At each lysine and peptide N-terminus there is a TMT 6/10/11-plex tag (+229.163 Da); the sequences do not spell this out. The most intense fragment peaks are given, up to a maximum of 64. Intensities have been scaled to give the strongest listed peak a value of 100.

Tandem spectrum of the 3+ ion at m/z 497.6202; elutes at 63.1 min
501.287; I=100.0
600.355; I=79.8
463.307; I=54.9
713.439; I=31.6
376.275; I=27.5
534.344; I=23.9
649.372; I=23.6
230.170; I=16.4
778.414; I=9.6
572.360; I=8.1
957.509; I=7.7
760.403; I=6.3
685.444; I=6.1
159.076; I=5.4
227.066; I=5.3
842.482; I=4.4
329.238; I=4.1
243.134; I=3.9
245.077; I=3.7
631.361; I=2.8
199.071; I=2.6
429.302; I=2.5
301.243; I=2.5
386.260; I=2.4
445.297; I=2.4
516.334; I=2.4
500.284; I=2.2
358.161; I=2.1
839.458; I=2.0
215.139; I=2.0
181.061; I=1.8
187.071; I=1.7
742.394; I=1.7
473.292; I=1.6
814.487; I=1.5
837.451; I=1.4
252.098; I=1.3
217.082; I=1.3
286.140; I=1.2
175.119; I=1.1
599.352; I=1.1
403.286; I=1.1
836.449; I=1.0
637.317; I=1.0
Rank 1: VGDVLEDASK
Match probability: 99%
Competing matches: n/a
Calculated mass: 1489.8394 Da
Mass error: -0.4 ppm
Explained intensity: 95%
Measured neutral mass: 1489.839 Da
Peak identities: b3+ 501.287; b4+ 600.355; y2+ 463.307; b5+ 713.439; y1+ 376.275; y3+ 534.344; y4+ 649.372; whole tag 230.170; y5+ 778.414; a4+ 572.360; b7+ 957.509; y5-H2O+ 760.403; a5+ 685.444; internal-AS 159.076; internal-ED-H2O 227.066; b6+ 842.482; b1+ 329.238; internal-LE 243.134; internal-ED 245.077; y4-H2O+ 631.361; a1+ 301.243; b2+ 386.260; y2-H2O+ 445.297; y3-H2O+ 516.334; internal-LED 358.161; internal-LE-CO 215.139; internal-DA 187.071; a3+ 473.292; a6+ 814.487; internal-ED-CO 217.082

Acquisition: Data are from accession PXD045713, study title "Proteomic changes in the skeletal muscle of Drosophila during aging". Taxon: Drosophila melanogaster. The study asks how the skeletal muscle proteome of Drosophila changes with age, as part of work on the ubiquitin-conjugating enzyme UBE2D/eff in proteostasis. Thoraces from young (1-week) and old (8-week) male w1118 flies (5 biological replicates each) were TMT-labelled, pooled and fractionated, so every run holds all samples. Sample details: run type: fraction series; strain: w1118; material: thorax (skeletal muscle), male; mixed conditions: age 1 week and 8 weeks; fraction: 9. Proteins were cut into peptides with trypsin. Tandem mass spectra were obtained on Orbitrap Fusion by means of HCD fragmentation.